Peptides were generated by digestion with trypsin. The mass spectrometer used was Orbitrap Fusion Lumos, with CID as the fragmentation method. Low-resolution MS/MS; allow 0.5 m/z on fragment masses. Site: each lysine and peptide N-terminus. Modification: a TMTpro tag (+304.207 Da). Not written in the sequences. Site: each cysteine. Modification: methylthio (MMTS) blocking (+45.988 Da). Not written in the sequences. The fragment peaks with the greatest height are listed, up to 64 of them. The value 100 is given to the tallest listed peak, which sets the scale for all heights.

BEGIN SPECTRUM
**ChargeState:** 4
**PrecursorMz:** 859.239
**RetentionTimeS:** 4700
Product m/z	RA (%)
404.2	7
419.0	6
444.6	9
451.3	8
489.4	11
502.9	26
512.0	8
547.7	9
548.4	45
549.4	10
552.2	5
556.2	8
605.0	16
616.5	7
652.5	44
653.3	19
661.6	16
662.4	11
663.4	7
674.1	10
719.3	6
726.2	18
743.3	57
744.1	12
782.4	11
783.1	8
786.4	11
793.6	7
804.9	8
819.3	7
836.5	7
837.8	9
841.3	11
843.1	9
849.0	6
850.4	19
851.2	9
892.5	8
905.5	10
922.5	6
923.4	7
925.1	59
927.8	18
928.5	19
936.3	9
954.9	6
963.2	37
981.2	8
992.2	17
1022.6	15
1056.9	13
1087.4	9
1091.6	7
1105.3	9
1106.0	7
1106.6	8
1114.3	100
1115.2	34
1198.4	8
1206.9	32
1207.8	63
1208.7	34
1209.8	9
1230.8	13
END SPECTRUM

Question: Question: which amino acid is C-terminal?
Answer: K = lysine.

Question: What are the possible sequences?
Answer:
1. ALYPSSVGQPFQGAYLEINKNPK - high, 99%

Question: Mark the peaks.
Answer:
451.3 y(1)
548.4 y(2)
662.4 y(3)
661.6 y(6)^2
992.2 y(12)^2
1114.3 y(14)^2
743.3 y(14)^3
1206.9 y(16)^2
804.9 y(16)^3
489.4 b(2)
652.5 b(3)
836.5 b(5)
923.4 b(6)
1022.6 b(7)
1207.8 b(9)
936.3 b(15)^2
905.5 b(6)-H2O
726.2 y(7)^2 or b(11)^2
928.5 y(20)^3 or y(11)^2
549.4 y(2)+i
653.3 b(3)+i
1208.7 b(9)+i

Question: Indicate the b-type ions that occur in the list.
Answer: b2, b3, b5, b6, b7, b9 and b15.

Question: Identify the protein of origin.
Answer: Unconventional myosin-Ib (MYO1B, O43795), residues 953 to 975.

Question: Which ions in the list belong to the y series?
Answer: y1, y2, y3, y6, y12, y14 and y16.

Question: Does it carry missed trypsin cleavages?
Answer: Total missed: 1 (after K20).